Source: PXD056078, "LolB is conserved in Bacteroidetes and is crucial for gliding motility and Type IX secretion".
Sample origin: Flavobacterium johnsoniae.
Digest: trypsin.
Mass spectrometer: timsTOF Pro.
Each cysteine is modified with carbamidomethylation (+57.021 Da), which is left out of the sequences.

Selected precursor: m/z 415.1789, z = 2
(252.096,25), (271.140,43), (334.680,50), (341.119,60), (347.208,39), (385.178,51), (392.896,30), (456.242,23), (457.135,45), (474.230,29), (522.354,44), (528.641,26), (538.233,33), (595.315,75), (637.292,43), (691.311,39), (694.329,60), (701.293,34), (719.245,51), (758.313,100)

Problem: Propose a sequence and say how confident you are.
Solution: AGYDM[+15.9949]TR
Assignment confidence: 98%

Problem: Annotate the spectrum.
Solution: y4 at 538.233; y5 at 701.293; y6 at 758.313; y4-CH4SO at 474.230; y5-CH4SO at 637.292